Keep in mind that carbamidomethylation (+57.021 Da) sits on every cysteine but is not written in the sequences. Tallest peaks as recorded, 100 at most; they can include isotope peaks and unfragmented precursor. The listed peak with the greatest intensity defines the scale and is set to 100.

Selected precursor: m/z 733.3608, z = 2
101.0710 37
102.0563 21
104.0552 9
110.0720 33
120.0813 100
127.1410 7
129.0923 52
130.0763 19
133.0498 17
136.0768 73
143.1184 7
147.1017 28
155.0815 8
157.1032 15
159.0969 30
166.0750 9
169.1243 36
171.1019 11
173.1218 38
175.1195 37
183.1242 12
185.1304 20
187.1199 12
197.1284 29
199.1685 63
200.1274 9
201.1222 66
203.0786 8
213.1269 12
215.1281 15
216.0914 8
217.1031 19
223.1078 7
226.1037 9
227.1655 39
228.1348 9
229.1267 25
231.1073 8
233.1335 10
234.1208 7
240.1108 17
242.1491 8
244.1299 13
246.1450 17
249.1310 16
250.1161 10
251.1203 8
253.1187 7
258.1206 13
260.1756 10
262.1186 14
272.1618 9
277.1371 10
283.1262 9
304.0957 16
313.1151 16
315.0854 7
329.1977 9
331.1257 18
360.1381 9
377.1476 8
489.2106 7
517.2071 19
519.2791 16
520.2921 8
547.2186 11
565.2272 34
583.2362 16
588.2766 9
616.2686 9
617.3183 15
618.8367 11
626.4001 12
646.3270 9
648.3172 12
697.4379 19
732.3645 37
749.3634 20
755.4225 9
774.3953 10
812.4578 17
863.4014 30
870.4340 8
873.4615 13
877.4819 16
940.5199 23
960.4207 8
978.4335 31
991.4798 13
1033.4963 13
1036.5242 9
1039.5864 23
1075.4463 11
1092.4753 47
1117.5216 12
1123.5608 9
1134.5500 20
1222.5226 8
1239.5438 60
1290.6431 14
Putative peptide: LLFNDNTECLAR
ID confidence: 99%
Modified residues: only the fixed ones
Elemental formula: C62H100N18O21S
Precursor error: +2.7 ppm
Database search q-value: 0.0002
Precursor neutral mass: 1464.707 Da
Order not fixed by the main ion series: E8-A11
Assignments: 120.0813 (imm(F)), 1239.5438 (y10), 1092.4753 (y9), 175.1195 (y1), 978.4335 (y8), 863.4014 (y7), 229.1267 (y2-NH3), 102.0563 (imm(E)), 749.3634 (y6), 331.1257 (internal DNT), 313.1151 (internal DNT-H2O), 648.3172 (y5), 1075.4463 (y9-NH3), 377.1476 (internal FND), 1222.5226 (y10-NH3), 960.4207 (y8-H2O)

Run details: The sample was sourced from Homo sapiens. The sample: material: saliva. The proteins underwent trypsin digestion. Run on Q Exactive.